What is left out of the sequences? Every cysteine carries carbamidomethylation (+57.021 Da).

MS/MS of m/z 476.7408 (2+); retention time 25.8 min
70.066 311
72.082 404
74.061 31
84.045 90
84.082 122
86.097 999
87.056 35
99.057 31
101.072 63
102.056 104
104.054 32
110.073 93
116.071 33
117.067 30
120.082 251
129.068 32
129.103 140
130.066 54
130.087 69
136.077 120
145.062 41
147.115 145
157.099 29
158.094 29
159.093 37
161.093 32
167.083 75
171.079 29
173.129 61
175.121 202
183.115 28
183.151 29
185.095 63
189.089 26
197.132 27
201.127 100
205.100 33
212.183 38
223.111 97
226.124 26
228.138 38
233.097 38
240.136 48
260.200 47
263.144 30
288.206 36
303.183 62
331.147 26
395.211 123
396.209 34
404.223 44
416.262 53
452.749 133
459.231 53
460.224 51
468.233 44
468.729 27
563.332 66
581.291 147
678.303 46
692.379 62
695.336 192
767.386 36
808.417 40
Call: GSLNWGYR, 0.99
Molecular formula: C43H61N13O12
Error: +11.3 ppm
Share of listed intensity explained: 38%
Cleavages seen: 5 of 7
Protein match: Thioredoxin reductase 1, cytoplasmic (TXNRD1, Q16881)
Position in protein: 260-267
Measured neutral mass: 951.467 Da
Peptide ends: one end was not made by the enzyme
What each peak is: 86.097 (immonium L/I); 175.121 (y1); 695.336 (y5); 581.291 (y4); 395.211 (y3); 136.077 (immonium Y); 240.136 (b3-H2O); 678.303 (y5-NH3); 468.233 (precursor-NH3²⁺); 145.062 (b2); 808.417 (y6); 159.093 (immonium W); 87.056 (immonium N); 117.067 (a2); 158.094 (y1-NH3)

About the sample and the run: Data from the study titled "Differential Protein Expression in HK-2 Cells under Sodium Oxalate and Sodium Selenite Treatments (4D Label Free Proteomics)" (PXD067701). Biological source: Homo sapiens. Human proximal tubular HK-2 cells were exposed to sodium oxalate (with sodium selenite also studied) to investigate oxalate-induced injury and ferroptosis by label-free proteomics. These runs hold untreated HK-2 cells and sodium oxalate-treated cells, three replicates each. Recorded for this sample: strain: HK-2; material: cells. The peptides result from digestion with trypsin. Acquisition details: instrument Q Exactive, fragmentation HCD.